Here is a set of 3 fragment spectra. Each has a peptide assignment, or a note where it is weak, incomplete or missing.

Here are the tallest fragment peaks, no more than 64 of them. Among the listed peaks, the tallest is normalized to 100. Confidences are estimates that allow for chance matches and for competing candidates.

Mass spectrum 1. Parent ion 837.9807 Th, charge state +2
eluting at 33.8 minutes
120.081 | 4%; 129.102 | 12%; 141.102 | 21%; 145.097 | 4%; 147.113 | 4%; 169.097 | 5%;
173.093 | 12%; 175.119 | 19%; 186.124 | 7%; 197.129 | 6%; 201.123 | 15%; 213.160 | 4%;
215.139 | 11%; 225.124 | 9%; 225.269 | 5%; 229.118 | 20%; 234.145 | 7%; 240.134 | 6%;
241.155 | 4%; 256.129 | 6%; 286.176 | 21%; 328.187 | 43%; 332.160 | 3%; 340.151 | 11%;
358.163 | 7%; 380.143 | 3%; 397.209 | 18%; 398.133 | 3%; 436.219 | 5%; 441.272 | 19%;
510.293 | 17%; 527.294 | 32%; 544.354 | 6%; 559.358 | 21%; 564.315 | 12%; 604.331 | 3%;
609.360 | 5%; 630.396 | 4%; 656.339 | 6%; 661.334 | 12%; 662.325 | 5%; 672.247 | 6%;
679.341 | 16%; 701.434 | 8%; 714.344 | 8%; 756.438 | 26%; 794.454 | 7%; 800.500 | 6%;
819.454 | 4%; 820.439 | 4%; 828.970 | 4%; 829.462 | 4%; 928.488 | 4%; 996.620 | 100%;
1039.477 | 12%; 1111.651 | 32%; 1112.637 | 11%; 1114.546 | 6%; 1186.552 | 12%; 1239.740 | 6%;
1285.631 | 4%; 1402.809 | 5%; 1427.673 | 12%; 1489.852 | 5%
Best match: (+57.02)-KSYKDPVVATQIIR (prob. 65%); alternatively K(+57.02)SYKDPVVATQIIR (prob. 20%)
The peaks do not settle the modification site.
Protein match: Lysyl oxidase family protein (OGH68_17655, A0ABY6IB94)
Peak identities (top candidate): y1+ at 175.119 | y5+ at 630.396 | y6+ at 701.434 | y7+ at 800.500 | y9+ at 996.620 | y10+ at 1111.651 | y11+ at 1239.740 | y12+ at 1402.809 | y13+ at 1489.852 | b1+ at 186.124 | b3+ at 436.219 | b4+ at 564.315 | b5+ at 679.341 | b2-NH3+ at 256.129 | b5-H2O+ at 661.334 | parent-H2O++ at 828.970 | parent-NH3++ at 829.462

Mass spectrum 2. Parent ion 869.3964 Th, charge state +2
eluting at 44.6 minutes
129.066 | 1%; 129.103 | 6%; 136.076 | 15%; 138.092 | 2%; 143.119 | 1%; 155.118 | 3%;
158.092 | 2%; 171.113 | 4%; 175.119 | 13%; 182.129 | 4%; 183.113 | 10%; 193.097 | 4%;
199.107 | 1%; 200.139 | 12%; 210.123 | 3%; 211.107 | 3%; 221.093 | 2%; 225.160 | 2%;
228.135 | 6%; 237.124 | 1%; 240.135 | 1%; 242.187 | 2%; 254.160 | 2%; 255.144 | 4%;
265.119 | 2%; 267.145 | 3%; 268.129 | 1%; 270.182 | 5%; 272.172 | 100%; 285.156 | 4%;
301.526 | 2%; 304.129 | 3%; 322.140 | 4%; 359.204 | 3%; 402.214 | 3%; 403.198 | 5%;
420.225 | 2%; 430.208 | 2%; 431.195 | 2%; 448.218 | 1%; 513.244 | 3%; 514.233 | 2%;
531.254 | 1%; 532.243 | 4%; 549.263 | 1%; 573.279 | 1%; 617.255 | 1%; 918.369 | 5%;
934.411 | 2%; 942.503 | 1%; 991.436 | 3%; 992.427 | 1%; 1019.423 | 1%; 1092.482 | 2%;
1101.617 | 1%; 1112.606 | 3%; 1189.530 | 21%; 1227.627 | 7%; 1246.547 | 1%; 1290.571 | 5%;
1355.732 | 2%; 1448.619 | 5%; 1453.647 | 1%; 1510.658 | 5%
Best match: QVGYTPTGTMEWDPR (prob. 90%)
Explained intensity: 76%
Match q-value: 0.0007
Protein match: Lysyl oxidase family protein (OGH68_17655, A0ABY6IB94)
Peak identities: y1+ at 175.119 | y2+ at 272.172 | y4+ at 573.279 | y7+ at 934.411 | y8+ at 991.436 | y9+ at 1092.482 | y10+ at 1189.530 | y11+ at 1290.571 | y12+ at 1453.647 | y13+ at 1510.658 | b2+ at 228.135 | b3+ at 285.156 | b4+ at 448.218 | b5+ at 549.263 | y1-NH3+ at 158.092 | y2-H2O+ at 254.160 | y2-NH3+ at 255.144 | b2-H2O+ at 210.123 | b2-NH3+ at 211.107 | b3-H2O+ at 267.145 | b3-NH3+ at 268.129 | b4-H2O+ at 430.208 | b4-NH3+ at 431.195 | b5-H2O+ at 531.254 | b5-NH3+ at 532.243 | b13-H2O+ at 1448.619 | a2+ at 200.139 | a4+ at 420.225 | int TP-CO at 171.113 | int GY-CO at 193.097 | int TP at 199.107 | int GY at 221.093 | int YT-CO at 237.124 | int YT at 265.119 | int GYT-H2O at 304.129 | int GYT at 322.140 | imm Y at 136.076

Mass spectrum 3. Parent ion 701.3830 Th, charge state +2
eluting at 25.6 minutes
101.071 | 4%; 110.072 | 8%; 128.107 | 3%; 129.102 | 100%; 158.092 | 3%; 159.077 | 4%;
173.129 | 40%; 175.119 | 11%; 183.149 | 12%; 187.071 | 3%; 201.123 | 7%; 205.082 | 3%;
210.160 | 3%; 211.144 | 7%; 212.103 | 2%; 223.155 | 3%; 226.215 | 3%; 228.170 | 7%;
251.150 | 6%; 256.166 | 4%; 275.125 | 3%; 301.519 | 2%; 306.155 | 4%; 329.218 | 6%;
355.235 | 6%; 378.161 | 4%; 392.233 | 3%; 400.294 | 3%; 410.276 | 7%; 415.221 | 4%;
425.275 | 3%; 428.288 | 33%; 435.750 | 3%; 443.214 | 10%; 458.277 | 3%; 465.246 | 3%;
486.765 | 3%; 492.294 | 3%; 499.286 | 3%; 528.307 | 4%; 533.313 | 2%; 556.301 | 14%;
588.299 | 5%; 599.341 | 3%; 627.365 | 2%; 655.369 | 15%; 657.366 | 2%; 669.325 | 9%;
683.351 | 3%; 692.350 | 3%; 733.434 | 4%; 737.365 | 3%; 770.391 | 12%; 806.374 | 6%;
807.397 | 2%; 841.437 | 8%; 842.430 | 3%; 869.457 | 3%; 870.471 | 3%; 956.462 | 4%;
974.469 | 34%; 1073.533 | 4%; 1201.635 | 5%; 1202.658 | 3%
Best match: TVKVPAHHLVDAN(+0.98) (prob. 99%)
Explained intensity: 47%
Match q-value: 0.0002
Protein match: Lysyl oxidase family protein (OGH68_17655, A0ABY6IB94)
Peak identities: y2+ at 205.082 | y6+ at 669.325 | y7+ at 806.374 | y9+ at 974.469 | y10+ at 1073.533 | y11+ at 1201.635 | b2+ at 201.123 | b3+ at 329.218 | b4+ at 428.288 | b7+ at 733.434 | b8++ at 435.750 | b9++ at 492.294 | b11++ at 599.341 | y2-H2O+ at 187.071 | y9-H2O+ at 956.462 | b4-H2O+ at 410.276 | b10-NH3++ at 533.313 | a2+ at 173.129 | a4+ at 400.294 | int PAH at 306.155 | int PAHH at 443.214 | int HLVD at 465.246 | int PAHHL at 556.301 | int PAHHLV at 655.369 | imm H at 110.072

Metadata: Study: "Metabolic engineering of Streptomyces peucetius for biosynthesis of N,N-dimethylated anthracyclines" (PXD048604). The specimen is from Streptomyces peucetius subsp. caesius. Cleavage enzyme: trypsin. The spectra come from Q Exactive HF, and fragmentation was by HCD.